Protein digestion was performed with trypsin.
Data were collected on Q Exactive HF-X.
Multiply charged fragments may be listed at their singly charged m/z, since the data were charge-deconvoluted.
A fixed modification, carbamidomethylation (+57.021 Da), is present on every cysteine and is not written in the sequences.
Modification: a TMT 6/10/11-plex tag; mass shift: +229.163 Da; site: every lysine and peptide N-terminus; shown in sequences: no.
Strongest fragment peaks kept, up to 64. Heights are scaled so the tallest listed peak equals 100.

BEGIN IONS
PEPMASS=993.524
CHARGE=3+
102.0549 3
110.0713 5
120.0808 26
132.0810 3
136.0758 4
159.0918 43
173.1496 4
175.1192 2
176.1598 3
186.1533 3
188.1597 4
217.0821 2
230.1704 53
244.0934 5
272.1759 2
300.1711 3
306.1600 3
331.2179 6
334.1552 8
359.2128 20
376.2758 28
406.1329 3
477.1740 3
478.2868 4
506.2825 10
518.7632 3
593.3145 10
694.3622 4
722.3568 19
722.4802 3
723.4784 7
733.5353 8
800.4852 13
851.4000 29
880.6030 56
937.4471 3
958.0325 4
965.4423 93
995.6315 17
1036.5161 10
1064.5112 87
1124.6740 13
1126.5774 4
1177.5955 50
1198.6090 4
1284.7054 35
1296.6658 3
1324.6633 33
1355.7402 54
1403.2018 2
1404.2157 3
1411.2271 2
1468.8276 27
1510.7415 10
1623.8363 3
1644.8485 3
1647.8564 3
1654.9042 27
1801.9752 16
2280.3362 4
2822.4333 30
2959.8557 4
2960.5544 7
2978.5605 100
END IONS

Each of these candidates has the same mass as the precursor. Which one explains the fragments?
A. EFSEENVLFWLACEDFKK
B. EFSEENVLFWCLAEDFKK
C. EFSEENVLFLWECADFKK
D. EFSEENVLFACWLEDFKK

Option A.

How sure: 99%
Matched peaks:
m/z 102.0549: E immonium
m/z 120.0808: F immonium
m/z 159.0918: W immonium
m/z 217.0821: int. SE
m/z 230.1704: cleaved tag
m/z 244.0934: int. EN
m/z 272.1759: int. WL-CO
m/z 300.1711: int. WL
m/z 306.1600: int. FW-CO
m/z 331.2179: a1
m/z 334.1552: int. FW
m/z 359.2128: b1
m/z 376.2758: y1
m/z 478.2868: a2
m/z 506.2825: b2
m/z 593.3145: b3
m/z 694.3622: a4
m/z 722.3568: b4
m/z 733.5353: y2
m/z 851.4000: b5
m/z 880.6030: y3
m/z 937.4471: a6
m/z 958.0325: y11++
m/z 965.4423: b6
m/z 995.6315: y4
m/z 1036.5161: a7
m/z 1064.5112: b7
m/z 1124.6740: y5
m/z 1177.5955: b8
m/z 1284.7054: y6
m/z 1296.6658: a9
m/z 1324.6633: b9
m/z 1355.7402: y7
m/z 1468.8276: y8
m/z 1510.7415: b10
m/z 1623.8363: b11
m/z 1654.9042: y9
m/z 1801.9752: y10
m/z 2978.5605: precursor